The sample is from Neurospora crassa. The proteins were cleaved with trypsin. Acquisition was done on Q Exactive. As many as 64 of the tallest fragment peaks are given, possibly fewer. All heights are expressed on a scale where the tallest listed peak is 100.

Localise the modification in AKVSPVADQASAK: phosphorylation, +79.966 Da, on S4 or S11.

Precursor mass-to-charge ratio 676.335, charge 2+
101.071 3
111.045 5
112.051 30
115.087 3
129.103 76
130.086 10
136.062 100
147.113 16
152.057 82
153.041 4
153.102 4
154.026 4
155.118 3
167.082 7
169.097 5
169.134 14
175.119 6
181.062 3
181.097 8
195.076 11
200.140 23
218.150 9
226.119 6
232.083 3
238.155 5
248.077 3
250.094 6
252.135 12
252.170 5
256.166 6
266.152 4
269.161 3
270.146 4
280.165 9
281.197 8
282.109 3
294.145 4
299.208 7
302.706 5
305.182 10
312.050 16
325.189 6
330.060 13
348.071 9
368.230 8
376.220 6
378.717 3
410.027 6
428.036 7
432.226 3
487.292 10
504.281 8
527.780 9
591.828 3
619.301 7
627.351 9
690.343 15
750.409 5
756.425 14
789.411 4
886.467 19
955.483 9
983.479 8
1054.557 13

S4 bears the modification, and the peptide is AKVS(+79.97)PVADQASAK. When tested against y3 at 305.182, y7 at 690.343 and y9 at 886.467, the placement at S4 holds and the placement at S11 does not.

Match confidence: 0.99
Fragment matches:
- y1, 147.113
- y2, 218.150
- y3, 305.182
- y4, 376.220
- y5, 504.281
- y6, 619.301
- y7, 690.343
- y8, 789.411
- y9, 886.467
- b2, 200.140
- b3, 299.208
- y1-H2O, 129.103
- y1-NH3, 130.086
- y10-H3PO4, 955.483
- y11-H3PO4, 1054.557
- y11-H3PO4(2+), 527.780
- y12-H3PO4(2+), 591.828
- b3-H2O, 281.197
- b4-H3PO4, 368.230
- b8-H3PO4, 750.409
- precursor-H3PO4(2+), 627.351
- Q immonium, 101.071